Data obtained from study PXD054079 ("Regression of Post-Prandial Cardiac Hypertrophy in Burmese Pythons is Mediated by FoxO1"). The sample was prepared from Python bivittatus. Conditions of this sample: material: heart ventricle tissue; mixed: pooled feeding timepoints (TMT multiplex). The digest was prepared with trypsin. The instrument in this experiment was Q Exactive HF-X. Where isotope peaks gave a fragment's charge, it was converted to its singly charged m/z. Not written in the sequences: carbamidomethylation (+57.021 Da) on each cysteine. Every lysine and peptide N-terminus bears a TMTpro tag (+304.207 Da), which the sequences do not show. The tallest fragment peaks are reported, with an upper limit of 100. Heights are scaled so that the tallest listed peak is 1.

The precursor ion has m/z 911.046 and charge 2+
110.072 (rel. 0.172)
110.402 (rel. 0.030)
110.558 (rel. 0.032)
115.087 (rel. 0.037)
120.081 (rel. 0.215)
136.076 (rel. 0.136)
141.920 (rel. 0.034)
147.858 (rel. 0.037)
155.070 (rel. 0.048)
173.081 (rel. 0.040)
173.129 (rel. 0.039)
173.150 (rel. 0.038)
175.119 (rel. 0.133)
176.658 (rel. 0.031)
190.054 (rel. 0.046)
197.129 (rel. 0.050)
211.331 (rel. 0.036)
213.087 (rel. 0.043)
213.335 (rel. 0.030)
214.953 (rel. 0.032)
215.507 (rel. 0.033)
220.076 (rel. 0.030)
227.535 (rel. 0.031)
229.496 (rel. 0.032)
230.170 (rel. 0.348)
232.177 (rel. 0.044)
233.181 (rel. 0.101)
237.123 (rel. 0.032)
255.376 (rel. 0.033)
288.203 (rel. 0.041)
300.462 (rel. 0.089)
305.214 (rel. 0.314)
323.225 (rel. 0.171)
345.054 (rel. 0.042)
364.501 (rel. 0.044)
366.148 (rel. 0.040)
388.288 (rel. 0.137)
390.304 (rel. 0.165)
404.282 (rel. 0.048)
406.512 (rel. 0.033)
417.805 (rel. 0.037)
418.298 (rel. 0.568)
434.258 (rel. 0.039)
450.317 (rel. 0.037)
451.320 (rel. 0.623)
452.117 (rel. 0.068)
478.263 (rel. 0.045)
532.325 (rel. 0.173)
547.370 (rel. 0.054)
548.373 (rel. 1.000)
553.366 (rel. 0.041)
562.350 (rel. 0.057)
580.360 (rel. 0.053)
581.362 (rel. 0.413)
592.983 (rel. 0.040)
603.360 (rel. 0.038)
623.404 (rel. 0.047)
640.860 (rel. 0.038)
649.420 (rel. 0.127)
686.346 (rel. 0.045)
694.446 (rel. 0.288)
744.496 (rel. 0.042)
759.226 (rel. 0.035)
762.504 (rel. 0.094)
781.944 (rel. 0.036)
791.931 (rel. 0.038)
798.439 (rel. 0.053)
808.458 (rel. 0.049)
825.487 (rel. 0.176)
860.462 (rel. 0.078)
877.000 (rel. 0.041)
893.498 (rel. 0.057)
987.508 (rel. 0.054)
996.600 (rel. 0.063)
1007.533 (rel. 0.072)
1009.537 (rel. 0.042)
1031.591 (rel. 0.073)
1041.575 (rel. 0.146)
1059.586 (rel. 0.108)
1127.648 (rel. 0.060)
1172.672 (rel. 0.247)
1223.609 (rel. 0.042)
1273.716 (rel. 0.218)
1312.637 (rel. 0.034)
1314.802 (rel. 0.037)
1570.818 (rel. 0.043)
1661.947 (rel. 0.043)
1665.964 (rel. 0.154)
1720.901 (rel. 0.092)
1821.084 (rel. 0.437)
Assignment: LYIMSFLTPK
Reliability: near certain
Modifications: only the fixed ones | Molecular formula: C75[13C]14H143N13[15N]4O20S | Theoretical neutral mass: 1820.0767 Da | Intensity explained: 59% | Bonds covered: 8 of 9 | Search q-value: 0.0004 | Protein: F-box only protein 4 isoform X3 (FBXO4, A0A9F5IVG3) | Position in protein: 68-77 | Protein's organism: Python bivittatus | Observed mass: 1820.077 Da | Order taken from the database: S5-F6
Ions assigned:
548.373,y2
451.320,y1
418.298,b1
1821.084,p
581.362,b2
305.214,whole tag
694.446,b3
1172.672,b7
1273.716,b8
120.081,imm F
825.487,b4
390.304,a1
1041.575,b6-H2O
136.076,imm Y
649.420,y3
1059.586,b6
762.504,y4
1031.591,a6
996.600,y6
1127.648,y7
744.496,y4-H2O
553.366,a2
366.148,int(MSF)